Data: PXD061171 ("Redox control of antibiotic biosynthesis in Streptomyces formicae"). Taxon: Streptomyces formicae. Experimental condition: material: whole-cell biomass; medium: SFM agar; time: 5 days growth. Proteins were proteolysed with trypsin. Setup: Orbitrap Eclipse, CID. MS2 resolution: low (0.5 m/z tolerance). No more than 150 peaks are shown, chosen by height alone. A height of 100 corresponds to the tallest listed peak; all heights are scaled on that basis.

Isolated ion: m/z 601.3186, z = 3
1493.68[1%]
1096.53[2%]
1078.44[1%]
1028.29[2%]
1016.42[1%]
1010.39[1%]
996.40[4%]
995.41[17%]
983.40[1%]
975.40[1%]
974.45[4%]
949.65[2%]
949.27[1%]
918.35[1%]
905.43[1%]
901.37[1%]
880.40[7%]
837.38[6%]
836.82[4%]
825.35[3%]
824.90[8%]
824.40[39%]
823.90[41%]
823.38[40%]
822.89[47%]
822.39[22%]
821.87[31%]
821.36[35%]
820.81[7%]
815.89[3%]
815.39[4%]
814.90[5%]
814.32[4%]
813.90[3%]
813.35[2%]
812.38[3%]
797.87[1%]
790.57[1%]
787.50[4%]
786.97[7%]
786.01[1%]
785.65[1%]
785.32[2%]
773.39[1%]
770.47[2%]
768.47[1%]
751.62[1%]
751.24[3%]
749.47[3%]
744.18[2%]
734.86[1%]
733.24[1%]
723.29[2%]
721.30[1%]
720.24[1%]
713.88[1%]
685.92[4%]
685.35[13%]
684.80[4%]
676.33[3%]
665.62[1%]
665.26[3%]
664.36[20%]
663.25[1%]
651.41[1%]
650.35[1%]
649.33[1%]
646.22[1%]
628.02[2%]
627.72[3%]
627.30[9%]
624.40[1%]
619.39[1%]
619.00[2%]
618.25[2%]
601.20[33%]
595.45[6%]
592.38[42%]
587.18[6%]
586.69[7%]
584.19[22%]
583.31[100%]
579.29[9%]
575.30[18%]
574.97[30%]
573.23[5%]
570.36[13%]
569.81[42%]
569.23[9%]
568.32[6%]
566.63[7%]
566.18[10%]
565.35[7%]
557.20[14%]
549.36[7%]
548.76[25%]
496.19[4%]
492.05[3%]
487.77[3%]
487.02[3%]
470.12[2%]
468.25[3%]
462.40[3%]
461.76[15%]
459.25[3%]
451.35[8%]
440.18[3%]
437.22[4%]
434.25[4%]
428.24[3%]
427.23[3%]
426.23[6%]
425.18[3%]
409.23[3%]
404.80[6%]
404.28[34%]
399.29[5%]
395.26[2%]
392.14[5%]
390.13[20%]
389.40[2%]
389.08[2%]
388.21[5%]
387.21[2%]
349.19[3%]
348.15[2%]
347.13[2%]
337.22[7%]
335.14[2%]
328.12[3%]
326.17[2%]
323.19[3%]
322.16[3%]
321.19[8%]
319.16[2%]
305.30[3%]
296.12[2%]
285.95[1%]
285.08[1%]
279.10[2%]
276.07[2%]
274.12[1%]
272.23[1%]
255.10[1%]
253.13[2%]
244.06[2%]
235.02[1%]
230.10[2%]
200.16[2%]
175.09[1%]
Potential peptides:
* (tmtpro)-EDDSEDTVRK(tmtpro)	0.90
PTMs: a TMTpro tag on the N-terminus and a TMTpro tag on K10 | Chemical formula: C62[13C]14H126N16[15N]4O29 | Calculated mass: 1800.9351 Da | Precursor error: -0.6 ppm | Share of listed intensity explained: 19% | Measured neutral mass: 1800.934 Da | Order not fixed by the main ion series: V8-R9
Labelled peaks: 404.28 is y4++, 451.35 is y1+, 461.76 is y5++, 548.76 is b7++, 549.36 is b2+, 569.81 is y7++, 627.30 is y8++, 664.36 is b3+, 665.26 is b3+ M+1, 685.35 is y9++, 751.24 is b4+, 880.40 is b5+, 995.41 is b6+, 996.40 is b6+ M+1